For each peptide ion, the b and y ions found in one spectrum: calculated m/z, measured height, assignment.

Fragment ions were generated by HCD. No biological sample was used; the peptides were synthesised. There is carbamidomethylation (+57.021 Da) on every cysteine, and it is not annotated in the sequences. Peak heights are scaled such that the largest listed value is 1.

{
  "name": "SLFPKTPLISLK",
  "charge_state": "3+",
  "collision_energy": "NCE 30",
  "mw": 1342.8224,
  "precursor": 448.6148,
  "ions": {"147.113": [0.41, "y1"], "201.123": [1.00, "b2"], "230.660": [0.02, "y4++"], "260.197": [0.21, "y2"], "335.729": [0.18, "y6++"], "347.229": [0.54, "y3"], "348.192": [0.07, "b3"], "386.252": [0.01, "y7++"], "450.300": [0.20, "y8++"], "460.313": [0.56, "y4"], "498.826": [0.93, "y9++"], "572.360": [0.92, "y10++"], "628.902": [0.02, "y11++"], "670.450": [0.95, "y6"], "674.387": [0.21, "b6"], "771.497": [0.75, "y7"], "884.524": [0.10, "b8"], "899.592": [0.39, "y8"], "996.645": [0.09, "y9"]}
}

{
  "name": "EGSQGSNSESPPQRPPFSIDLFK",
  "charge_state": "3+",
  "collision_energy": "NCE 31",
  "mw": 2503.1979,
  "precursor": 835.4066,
  "ions": {"147.113": [0.28, "y1"], "187.071": [0.09, "b2"], "294.181": [0.35, "y2"], "402.162": [0.05, "b4"], "407.265": [0.27, "y3"], "459.183": [0.03, "b5"], "522.292": [0.13, "y4"], "532.295": [0.05, "y9++"], "610.345": [0.08, "y10++"], "674.375": [0.03, "y11++"], "722.408": [0.04, "y6"], "722.901": [0.19, "y12++"], "771.427": [1.00, "y13++"], "814.943": [0.49, "y14++"], "879.465": [0.21, "y15++"], "922.981": [0.21, "y16++"], "980.002": [0.19, "y17++"], "1023.518": [0.20, "y18++"], "1052.029": [0.47, "y19++"], "1063.582": [0.23, "y9"], "1444.795": [0.05, "y12"], "1541.848": [0.05, "y13"]}
}

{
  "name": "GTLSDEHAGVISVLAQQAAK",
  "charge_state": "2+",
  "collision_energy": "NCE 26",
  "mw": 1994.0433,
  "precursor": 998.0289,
  "ions": {"147.113": [0.37, "y1"], "289.187": [0.37, "y3"], "545.304": [0.22, "y5"], "616.341": [0.65, "y6"], "696.902": [0.40, "y14++"], "729.425": [0.31, "y7"], "740.321": [0.76, "b7"], "761.423": [0.39, "y15++"], "811.358": [0.90, "b8"], "862.452": [0.40, "y17++"], "868.380": [0.31, "b9"], "915.526": [0.70, "y9"], "918.994": [0.21, "y18++"], "967.448": [0.91, "b10"], "1028.610": [0.78, "y10"], "1080.532": [0.73, "b11"], "1127.678": [0.24, "y11"], "1184.700": [1.00, "y12"], "1255.737": [0.48, "y13"], "1266.632": [0.23, "b13"], "1379.717": [0.38, "b14"], "1392.796": [0.40, "y14"], "1450.754": [0.32, "b15"]}
}

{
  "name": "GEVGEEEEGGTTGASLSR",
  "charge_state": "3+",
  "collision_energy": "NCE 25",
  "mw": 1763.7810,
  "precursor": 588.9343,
  "ions": {"187.071": [0.82, "b2"], "286.140": [0.41, "b3"], "343.161": [0.08, "b4"], "346.190": [0.18, "y7++"], "375.235": [0.21, "y3"], "462.267": [0.63, "y4"], "472.204": [0.15, "b5"], "533.304": [0.30, "y5"], "590.326": [1.00, "y6"], "601.246": [0.13, "b6"], "647.299": [0.09, "y13++"], "691.373": [0.35, "y7"], "740.332": [0.22, "y15++"], "789.866": [0.32, "y16++"], "906.464": [0.15, "y10"], "973.375": [0.12, "b10"], "1035.506": [0.09, "y11"], "1074.422": [0.19, "b11"]}
}

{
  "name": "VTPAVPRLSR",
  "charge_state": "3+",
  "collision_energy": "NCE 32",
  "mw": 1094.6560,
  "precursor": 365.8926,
  "ions": {"175.119": [0.22, "y1"], "201.123": [0.13, "b2"], "298.176": [0.02, "b3"], "314.698": [0.13, "y5++"], "364.232": [0.17, "y6++"], "375.235": [0.03, "y3"], "399.751": [0.58, "y7++"], "448.277": [1.00, "y8++"], "498.801": [0.06, "y9++"], "628.389": [0.07, "y5"], "721.436": [0.02, "b7"], "798.494": [0.02, "y7"]}
}

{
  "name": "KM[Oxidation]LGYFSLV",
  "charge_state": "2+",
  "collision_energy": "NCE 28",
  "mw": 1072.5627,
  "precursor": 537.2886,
  "ions": {"118.086": [0.33, "y1"], "231.170": [0.31, "y2"], "276.138": [0.03, "b2"], "318.202": [0.04, "y3"], "378.691": [0.02, "b6++"], "389.222": [0.05, "b3"], "422.207": [0.15, "b7++"], "446.243": [0.02, "b4"], "465.271": [0.03, "y4"], "478.749": [0.02, "b8++"], "609.307": [0.23, "b5"], "756.375": [0.29, "b6"], "843.407": [1.00, "b7"], "956.491": [0.48, "b8"]}
}